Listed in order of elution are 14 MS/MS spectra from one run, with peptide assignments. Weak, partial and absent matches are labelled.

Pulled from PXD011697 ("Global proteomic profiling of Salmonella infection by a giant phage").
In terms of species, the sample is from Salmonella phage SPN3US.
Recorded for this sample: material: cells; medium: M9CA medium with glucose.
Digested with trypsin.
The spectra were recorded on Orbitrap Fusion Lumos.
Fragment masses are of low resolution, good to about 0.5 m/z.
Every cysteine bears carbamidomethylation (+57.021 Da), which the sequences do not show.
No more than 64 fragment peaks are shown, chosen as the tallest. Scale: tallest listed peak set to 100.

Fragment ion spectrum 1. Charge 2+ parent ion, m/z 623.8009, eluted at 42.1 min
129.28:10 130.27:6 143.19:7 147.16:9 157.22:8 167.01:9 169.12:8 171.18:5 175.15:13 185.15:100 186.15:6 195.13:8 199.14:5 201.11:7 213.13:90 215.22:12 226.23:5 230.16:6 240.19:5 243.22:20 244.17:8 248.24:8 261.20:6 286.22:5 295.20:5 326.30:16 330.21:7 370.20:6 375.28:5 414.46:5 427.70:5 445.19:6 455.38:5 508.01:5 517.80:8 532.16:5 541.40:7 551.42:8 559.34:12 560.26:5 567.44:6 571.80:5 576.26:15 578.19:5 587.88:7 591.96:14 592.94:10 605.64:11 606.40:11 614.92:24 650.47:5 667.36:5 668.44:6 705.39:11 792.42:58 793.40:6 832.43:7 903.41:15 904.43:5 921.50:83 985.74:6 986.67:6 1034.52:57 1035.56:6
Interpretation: (ac)-AVIESENSAER
Confidence in the match: 0.80
Next best: none of these, 0.20
Peak labels: {"y1-H2O": 157.22, "y1": 175.15, "a2": 185.15, "b2-H2O": 195.13, "b2": 213.13, "y2-H2O": 286.22, "b3": 326.30, "y3": 375.28, "y4-NH3": 445.19, "b4": 455.38, "y9^2+": 517.80, "y5-NH3": 559.34, "y5-NH3 M+1": 560.26, "y10^2+": 567.44, "y5": 576.26, "p-H2O^2+": 614.92, "y6": 705.39, "y7": 792.42, "y7 M+1": 793.40, "y8-H2O": 903.41, "y8": 921.50, "y9": 1034.52, "y9 M+1": 1035.56}

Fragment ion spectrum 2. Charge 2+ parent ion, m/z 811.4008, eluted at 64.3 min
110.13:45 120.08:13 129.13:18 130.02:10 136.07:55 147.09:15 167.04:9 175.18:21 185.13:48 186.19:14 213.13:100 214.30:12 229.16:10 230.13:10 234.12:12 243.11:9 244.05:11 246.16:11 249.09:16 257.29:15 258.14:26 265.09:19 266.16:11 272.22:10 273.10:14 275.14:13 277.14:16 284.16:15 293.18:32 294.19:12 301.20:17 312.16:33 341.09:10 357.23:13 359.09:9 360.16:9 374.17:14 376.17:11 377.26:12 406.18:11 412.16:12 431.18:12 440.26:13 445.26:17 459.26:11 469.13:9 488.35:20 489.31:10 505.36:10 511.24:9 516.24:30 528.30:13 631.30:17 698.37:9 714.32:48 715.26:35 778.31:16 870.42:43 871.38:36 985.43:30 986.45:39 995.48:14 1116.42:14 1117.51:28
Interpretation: GAPDVFEQFN(deam)AAVQK
Confidence in the match: 0.90
Next best: VLYEMDGVPEELAR picked at isotope +1, 0.05
Modified residues: deamidation on N10
Monoisotopic mass: 1620.7784 Da
Error: +5.3 ppm
Backbone bonds with an ion: 10 of 14
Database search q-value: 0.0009
Order taken from the database: G1-A2, P3-D4, F6-Q8
Peak labels (best match): {"immonium F": 120.08, "b2": 129.13, "y1": 147.09, "y2-NH3": 258.14, "y2": 275.14, "b4": 341.09, "y3-NH3": 357.23, "y3": 374.17, "a5": 412.16, "b5": 440.26, "y4": 445.26, "y5": 516.24, "y6": 631.30, "b7-H2O": 698.37, "y7": 778.31}

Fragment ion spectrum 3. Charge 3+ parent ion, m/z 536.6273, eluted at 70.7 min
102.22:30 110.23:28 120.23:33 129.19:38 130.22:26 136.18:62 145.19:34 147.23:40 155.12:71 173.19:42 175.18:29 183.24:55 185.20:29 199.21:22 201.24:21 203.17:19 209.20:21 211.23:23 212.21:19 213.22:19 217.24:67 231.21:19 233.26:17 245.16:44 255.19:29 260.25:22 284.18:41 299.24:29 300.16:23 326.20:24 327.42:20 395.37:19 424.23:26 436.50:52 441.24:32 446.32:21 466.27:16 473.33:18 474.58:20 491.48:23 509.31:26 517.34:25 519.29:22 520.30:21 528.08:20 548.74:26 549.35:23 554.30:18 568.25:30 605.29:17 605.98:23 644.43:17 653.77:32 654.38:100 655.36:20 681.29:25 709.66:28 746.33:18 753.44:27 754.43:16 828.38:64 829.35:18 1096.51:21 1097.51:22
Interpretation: ATEPLN(deam)DIVHASVLK
Confidence in the match: 0.95
Next best: none
Modified residues: deamidation on N6
Monoisotopic mass: 1606.8566 Da
Error: +2.1 ppm
Backbone bonds with an ion: 11 of 14
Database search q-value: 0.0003
Order taken from the database: A1-T2, D7-I8, S12-V13
Peak labels: {"immonium H": 110.23, "y1-H2O": 129.19, "a2": 145.19, "y1": 147.23, "b2-H2O": 155.12, "b2": 173.19, "y2": 260.25, "b3-H2O": 284.18, "y12^3+": 436.50, "y4": 446.32, "y9^2+": 491.48, "y5": 517.34, "y10^2+": 548.74, "y11^2+": 605.29, "y12^2+": 653.77, "y6": 654.38, "y6 M+1": 655.36, "y7": 753.44, "y7 M+1": 754.43, "y10": 1096.51}

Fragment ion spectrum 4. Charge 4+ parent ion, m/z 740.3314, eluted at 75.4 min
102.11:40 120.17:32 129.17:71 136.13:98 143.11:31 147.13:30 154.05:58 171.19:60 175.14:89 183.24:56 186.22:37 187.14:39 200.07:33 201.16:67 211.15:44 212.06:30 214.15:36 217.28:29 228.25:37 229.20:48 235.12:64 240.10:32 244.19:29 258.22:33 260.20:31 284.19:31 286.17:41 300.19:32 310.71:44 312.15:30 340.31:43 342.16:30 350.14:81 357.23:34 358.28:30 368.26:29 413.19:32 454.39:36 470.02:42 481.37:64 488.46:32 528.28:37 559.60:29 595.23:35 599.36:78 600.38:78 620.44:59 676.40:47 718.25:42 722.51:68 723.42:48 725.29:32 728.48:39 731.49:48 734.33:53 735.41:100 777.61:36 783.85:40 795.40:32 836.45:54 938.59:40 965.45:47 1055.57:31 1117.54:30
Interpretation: SM(ox)DLEQECETLREELNETN(deam)SETKR
Confidence in the match: 0.90
Next best: none
Modified residues: oxidation on M2 and deamidation on N19
Monoisotopic mass: 2957.2866 Da
Error: +3.3 ppm
Backbone bonds with an ion: 8 of 23
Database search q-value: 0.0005
Order taken from the database: S1-M2, L4-E7, C8-N16, S20-K23
Peak labels: {"y1": 175.14, "b2": 235.12, "b3": 350.14, "y6^2+": 368.26, "y5": 620.44, "y6": 735.41, "y7": 836.45, "y8": 965.45, "y17^2+": 1055.57}

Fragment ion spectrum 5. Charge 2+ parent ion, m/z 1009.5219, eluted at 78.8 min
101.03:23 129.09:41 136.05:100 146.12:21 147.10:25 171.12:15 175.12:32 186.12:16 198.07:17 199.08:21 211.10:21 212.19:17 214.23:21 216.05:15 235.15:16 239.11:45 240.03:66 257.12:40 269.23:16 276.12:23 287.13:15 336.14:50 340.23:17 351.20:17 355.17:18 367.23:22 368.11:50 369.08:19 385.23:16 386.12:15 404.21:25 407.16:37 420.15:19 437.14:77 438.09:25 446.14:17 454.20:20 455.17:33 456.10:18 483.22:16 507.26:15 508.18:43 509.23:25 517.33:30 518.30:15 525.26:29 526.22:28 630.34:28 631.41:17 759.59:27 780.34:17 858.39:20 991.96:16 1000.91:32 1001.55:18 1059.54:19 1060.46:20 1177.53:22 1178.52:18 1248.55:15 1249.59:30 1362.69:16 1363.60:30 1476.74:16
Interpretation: QQQSALNATW(diox)VELLQTR
Confidence in the match: 0.90
Next best: none
Modified residues: dioxidation on W10
Monoisotopic mass: 2017.0229 Da
Error: +3.2 ppm
Backbone bonds with an ion: 11 of 16
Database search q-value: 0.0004
Order taken from the database: S4-L6, T9-W10, V11-E12
Peak labels: {"a1": 101.03, "y1": 175.12, "b2-H2O": 239.11, "b2-NH3": 240.03, "b2": 257.12, "y2": 276.12, "b3-H2O": 367.23, "b3-NH3": 368.11, "b3": 385.23, "y3": 404.21, "b4-H2O": 454.20, "b4-NH3": 455.17, "y4": 517.33, "b5-H2O": 525.26, "y5": 630.34, "y7": 858.39, "p-H2O^2+": 1000.91, "y8-NH3": 1059.54, "y9": 1177.53, "y9 M+1": 1178.52, "y10": 1248.55, "y11": 1362.69}

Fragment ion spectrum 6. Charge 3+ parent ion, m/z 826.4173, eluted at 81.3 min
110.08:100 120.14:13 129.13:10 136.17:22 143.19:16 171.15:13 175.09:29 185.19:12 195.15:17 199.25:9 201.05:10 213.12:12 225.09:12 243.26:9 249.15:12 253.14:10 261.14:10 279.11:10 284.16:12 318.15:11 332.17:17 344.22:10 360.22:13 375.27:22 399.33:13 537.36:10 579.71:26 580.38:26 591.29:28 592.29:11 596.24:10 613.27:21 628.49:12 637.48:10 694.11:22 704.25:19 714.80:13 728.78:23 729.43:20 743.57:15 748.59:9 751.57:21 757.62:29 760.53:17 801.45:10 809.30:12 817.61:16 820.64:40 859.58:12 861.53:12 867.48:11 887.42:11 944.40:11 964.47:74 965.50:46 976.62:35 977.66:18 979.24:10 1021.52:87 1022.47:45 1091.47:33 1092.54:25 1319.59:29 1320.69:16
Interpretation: RIETLFTN(deam)DLDHGPYISETVR
Confidence in the match: 0.99
Next best: none
Modified residues: deamidation on N8
Monoisotopic mass: 2476.2234 Da
Error: +2.7 ppm
Backbone bonds with an ion: 15 of 20
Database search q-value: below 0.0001
Order taken from the database: R1-E3, T4-L5, S17-E18, T19-V20
Peak labels: {"immonium H": 110.08, "immonium F": 120.14, "a1": 129.13, "y1": 175.09, "y3": 375.27, "b3": 399.33, "y10^2+": 579.71, "y5": 591.29, "y5 M+1": 592.29, "b5": 613.27, "y11^2+": 637.48, "y12^2+": 694.11, "y6": 704.25, "b12^2+": 728.78, "y13^2+": 751.57, "b13^2+": 757.62, "b6": 760.53, "y14^2+": 809.30, "p-H2O^3+": 820.64, "y15^2+": 859.58, "b7": 861.53, "y7": 867.48, "b15^2+": 887.42, "b16^2+": 944.40, "y8": 964.47, "y8 M+1": 965.50, "b8": 976.62, "b8 M+1": 977.66, "y9": 1021.52, "y9 M+1": 1022.47, "b9": 1091.47, "b9 M+1": 1092.54, "b11": 1319.59, "b11 M+1": 1320.69}

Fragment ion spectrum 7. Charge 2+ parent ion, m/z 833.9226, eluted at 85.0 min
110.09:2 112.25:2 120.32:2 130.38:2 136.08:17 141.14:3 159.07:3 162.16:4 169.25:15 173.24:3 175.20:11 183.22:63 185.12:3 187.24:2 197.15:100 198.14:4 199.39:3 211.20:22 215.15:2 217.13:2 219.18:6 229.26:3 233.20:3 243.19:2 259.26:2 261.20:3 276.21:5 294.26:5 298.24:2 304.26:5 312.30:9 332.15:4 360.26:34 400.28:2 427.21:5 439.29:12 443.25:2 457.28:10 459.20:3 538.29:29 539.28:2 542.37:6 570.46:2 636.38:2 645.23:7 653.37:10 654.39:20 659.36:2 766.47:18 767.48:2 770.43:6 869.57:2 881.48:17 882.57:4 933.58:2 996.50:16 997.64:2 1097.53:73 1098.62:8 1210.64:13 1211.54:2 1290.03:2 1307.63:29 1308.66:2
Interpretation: (+26)-LGYPITDDLDVYTR
Confidence in the match: 0.85
Next best: none of these, 0.15
Modified residues: an acetaldehyde adduct on the N-terminus
Monoisotopic mass: 1665.8250 Da
Error: +3.4 ppm
Backbone bonds with an ion: 10 of 13
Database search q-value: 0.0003
Order taken from the database: L1-G2, L9-D10, V11-Y12
Peak labels: {"immonium Y": 136.08, "a2": 169.25, "y1": 175.20, "b2": 197.15, "y2": 276.21, "a3": 332.15, "b3": 360.26, "y3 or b4-H2O": 439.29, "b4": 457.28, "y4": 538.29, "y4 M+1": 539.28, "a5": 542.37, "b5": 570.46, "y5-NH3": 636.38, "y5 or b6-H2O": 653.37, "y11^2+ or b6-NH3": 654.39, "y6": 766.47, "y6 M+1": 767.48, "y7": 881.48, "y7 M+1": 882.57, "y8": 996.50, "y8 M+1": 997.64, "y9": 1097.53, "y9 M+1": 1098.62, "y10": 1210.64, "y10 M+1": 1211.54, "y11": 1307.63, "y11 M+1": 1308.66}

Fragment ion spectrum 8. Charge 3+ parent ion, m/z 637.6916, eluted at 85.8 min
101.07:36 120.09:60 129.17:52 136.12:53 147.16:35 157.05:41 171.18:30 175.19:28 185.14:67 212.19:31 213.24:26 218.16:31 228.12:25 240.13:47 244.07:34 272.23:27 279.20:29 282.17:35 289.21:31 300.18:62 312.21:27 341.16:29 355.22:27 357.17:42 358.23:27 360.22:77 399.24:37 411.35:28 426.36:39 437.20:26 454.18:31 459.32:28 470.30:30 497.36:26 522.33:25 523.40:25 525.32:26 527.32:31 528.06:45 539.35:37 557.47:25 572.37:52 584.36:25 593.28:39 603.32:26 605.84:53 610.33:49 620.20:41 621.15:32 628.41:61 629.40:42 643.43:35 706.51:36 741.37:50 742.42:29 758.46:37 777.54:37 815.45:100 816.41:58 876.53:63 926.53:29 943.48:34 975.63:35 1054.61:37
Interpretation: IASLDQLVQQGN(deam)ALVAAAK
Confidence in the match: 0.98
Next best: none
Modified residues: deamidation on N12
Monoisotopic mass: 1910.0473 Da
Error: +3.0 ppm
Backbone bonds with an ion: 15 of 18
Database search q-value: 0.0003
Order taken from the database: I1-A2, L4-D5, V8-Q9
Peak labels: {"y1": 147.16, "a2": 157.05, "b2": 185.14, "y2": 218.16, "a3": 244.07, "b3": 272.23, "y3": 289.21, "y4": 360.22, "y5": 459.32, "y6": 572.37, "b6-H2O": 610.33, "b6": 628.41, "y7": 643.43, "y14^2+": 706.51, "b7": 741.37, "b7 M+1": 742.42, "y8": 758.46, "y9": 815.45, "y9 M+1": 816.41, "y10-NH3": 926.53, "y10": 943.48}

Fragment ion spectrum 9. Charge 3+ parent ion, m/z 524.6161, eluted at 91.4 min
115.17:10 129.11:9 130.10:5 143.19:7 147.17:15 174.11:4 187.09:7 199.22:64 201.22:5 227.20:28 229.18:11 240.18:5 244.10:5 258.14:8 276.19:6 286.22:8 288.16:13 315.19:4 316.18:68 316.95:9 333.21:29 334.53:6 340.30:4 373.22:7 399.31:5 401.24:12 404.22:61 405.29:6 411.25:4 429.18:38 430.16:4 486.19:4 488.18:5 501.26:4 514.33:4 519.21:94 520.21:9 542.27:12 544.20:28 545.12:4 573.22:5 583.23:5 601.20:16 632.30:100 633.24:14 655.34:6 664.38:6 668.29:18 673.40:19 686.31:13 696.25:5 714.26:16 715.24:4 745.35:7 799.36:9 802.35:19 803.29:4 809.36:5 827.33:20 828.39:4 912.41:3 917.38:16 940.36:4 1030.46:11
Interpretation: LLPW(diox)IDGLLDAGEK
Confidence in the match: 0.90
Next best: none
Modified residues: dioxidation on W4
Monoisotopic mass: 1570.8243 Da
Error: +1.4 ppm
Backbone bonds with an ion: 11 of 13
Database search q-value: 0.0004
Order taken from the database: P3-W4
Peak labels: {"y1-H2O": 129.11, "y1": 147.17, "a2": 199.22, "b2": 227.20, "y2-H2O": 258.14, "y2": 276.19, "y3-H2O": 315.19, "y3": 333.21, "y7^2+": 373.22, "y4": 404.22, "y5-H2O": 501.26, "a4": 514.33, "y5": 519.21, "y5 M+1": 520.21, "b4": 542.27, "y6": 632.30, "y6 M+1": 633.24, "b5": 655.34, "y12^2+": 673.40, "y7": 745.35, "y8": 802.35, "y8 M+1": 803.29, "b7-H2O": 809.36, "b7": 827.33, "b7 M+1": 828.39, "y9": 917.38, "b8": 940.36, "y10": 1030.46}

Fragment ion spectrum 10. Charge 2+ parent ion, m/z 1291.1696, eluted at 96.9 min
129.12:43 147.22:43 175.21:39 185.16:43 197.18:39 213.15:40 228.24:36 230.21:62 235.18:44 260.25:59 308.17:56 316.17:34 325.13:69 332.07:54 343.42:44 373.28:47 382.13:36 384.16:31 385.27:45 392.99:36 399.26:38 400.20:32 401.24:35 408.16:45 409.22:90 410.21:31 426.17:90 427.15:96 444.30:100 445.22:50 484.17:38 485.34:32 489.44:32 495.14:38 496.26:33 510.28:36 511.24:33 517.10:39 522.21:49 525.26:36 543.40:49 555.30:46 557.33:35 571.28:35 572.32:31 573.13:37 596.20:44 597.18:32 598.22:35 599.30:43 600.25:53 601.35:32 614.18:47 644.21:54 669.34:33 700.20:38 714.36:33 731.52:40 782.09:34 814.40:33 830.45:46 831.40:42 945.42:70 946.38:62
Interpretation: QTITLGGCEIYTGQLN(deam)GTEVALLK picked at isotope +1
Confidence in the match: 0.75
Next best: none of these, 0.25
Peak labels: {"y1-H2O": 129.12, "y1": 147.22, "b2": 230.21, "y2": 260.25, "y3": 373.28, "y4 or b4": 444.30, "y5": 543.40, "b5": 557.33, "b6": 614.18, "y8": 830.45, "y9": 945.42}

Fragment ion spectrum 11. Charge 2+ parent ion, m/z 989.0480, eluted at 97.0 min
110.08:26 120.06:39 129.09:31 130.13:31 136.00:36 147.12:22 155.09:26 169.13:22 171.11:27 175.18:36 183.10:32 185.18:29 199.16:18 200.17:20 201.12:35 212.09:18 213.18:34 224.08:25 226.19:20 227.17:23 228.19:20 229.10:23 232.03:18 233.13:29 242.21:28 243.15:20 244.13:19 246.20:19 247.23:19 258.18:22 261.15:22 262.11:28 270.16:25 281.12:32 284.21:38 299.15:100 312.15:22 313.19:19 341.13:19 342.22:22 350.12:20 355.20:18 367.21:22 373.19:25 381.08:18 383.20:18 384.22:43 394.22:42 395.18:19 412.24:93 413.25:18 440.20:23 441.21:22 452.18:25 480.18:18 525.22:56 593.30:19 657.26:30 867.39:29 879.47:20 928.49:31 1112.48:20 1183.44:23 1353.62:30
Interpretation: (ac)-AQGLLVGLASASPLHMLEK
Confidence in the match: 0.80
Next best: none of these, 0.20
Peak labels: {"immonium H": 110.08, "y1-H2O": 129.09, "y1": 147.12, "b2-H2O": 224.08, "b3-H2O": 281.12, "b3": 299.15, "b4-H2O": 394.22, "b4": 412.24, "b4 M+1": 413.25, "b5": 525.22, "y5": 657.26, "y7": 867.39, "y10": 1112.48, "y11": 1183.44, "y13": 1353.62}

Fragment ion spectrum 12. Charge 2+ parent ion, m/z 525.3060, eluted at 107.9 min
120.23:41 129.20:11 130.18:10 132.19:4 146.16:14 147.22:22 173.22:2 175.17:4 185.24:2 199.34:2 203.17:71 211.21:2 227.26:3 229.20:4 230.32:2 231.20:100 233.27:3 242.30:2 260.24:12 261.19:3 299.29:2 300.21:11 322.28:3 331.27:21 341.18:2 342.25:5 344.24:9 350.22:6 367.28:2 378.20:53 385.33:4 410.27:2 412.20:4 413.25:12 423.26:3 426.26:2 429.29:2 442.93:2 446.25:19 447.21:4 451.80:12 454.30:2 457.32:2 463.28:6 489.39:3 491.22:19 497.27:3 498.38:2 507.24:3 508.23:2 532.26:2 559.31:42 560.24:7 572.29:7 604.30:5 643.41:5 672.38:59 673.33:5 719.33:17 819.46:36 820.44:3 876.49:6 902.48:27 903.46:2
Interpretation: (+26)-FGFLLDALK
Confidence in the match: 0.75
Next best: none of these, 0.25
Peak labels: {"immonium F": 120.23, "y1-H2O": 129.20, "a1": 146.16, "y1": 147.22, "a2": 203.17, "b2": 231.20, "y2": 260.24, "y3": 331.27, "a3": 350.22, "b3": 378.20, "y4": 446.25, "y4 M+1": 447.21, "a4": 463.28, "b4": 491.22, "y5": 559.31, "y5 M+1": 560.24, "b5": 604.30, "y6": 672.38, "y6 M+1": 673.33, "b6": 719.33, "y7": 819.46, "y7 M+1": 820.44, "y8": 876.49}

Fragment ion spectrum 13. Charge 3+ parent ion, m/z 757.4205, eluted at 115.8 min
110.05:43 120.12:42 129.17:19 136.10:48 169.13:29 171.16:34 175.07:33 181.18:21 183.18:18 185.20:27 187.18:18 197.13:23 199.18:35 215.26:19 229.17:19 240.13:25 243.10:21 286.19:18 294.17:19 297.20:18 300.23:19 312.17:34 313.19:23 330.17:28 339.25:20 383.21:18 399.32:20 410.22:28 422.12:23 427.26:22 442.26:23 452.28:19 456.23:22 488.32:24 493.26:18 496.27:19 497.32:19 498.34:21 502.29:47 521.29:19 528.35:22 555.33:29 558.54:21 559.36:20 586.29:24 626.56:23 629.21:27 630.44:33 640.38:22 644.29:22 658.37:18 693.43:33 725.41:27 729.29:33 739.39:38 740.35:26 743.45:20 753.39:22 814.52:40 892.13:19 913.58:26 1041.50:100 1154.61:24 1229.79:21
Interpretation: PTLDAIAALHLLPENDVAQLR
Confidence in the match: 0.99
Next best: none
Modified residues: none
Monoisotopic mass: 2269.2430 Da
Error: -1.5 ppm
Backbone bonds with an ion: 10 of 20
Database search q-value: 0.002
Order taken from the database: P1-T2, I6-A8, L9-H10, P13-D16, V17-L20
Peak labels: {"immonium H": 110.05, "a2": 171.16, "y1": 175.07, "b2": 199.18, "b3-H2O": 294.17, "b3": 312.17, "b4": 427.26, "b10-H2O^2+": 493.26, "b5": 498.34, "b10^2+": 502.29, "y9^2+": 521.29, "y5": 586.29, "a8 or y20^3+": 725.41, "b8": 753.39, "y9": 1041.50, "y10": 1154.61, "b12": 1229.79}

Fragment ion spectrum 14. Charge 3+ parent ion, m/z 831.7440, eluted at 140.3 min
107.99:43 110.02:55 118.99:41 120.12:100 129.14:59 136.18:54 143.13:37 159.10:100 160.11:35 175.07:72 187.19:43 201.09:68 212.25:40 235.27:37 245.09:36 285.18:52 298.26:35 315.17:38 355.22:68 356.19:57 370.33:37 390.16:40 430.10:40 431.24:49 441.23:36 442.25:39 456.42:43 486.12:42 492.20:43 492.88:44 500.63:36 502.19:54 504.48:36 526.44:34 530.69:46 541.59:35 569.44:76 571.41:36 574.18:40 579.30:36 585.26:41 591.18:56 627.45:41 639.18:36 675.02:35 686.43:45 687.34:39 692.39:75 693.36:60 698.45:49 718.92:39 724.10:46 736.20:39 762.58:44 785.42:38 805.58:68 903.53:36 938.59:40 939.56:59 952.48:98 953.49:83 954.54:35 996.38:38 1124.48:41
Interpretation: no peptide assigned